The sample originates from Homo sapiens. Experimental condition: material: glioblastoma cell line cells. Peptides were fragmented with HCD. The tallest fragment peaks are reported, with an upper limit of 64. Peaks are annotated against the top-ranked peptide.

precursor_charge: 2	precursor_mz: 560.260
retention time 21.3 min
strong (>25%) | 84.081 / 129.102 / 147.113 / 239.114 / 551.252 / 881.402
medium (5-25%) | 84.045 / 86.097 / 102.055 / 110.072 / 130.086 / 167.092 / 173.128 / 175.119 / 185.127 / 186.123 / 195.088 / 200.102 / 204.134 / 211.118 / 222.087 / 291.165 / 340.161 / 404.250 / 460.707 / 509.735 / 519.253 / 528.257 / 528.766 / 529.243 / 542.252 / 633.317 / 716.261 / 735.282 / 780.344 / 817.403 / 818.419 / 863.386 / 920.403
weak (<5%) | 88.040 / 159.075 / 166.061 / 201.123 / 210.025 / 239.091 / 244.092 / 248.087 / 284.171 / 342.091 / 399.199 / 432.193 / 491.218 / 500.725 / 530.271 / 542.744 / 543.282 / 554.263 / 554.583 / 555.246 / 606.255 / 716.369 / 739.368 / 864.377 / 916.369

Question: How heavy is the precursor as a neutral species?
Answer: 1118.505 Da, calculated as (m/z − 1.00728) × 2.

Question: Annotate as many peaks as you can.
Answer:
- y1+ +K, 147.113
- y2+ +G, 204.134
- y3+ +S, 291.165
- y4+ +L, 404.250
- y7+ +GGD, 633.317
- y9+ +TM[Oxidation], 881.402
- y10++ +H, 509.735
- b2+ +TH, 239.114
- b3+ +T, 340.161
- b7+, 716.261
- y1-H2O+, 129.102
- y1-NH3+, 130.086
- y2-H2O+, 186.123
- y9-CH4SO+, 817.403
- y9-H2O+, 863.386
- y9-NH3+, 864.377
- y10-H2O++, 500.725
- a2+, 211.118
- precursor-CH4SO++, 528.257
- precursor-H2O++, 551.252
- internal LS-CO, 173.128
- internal LS, 201.123
- immonium K-NH3, 84.081
- immonium L/I, 86.097
- immonium D, 88.040
- immonium H, 110.072

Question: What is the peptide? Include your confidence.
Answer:
  THTM[Oxidation]GGDLSGK 99%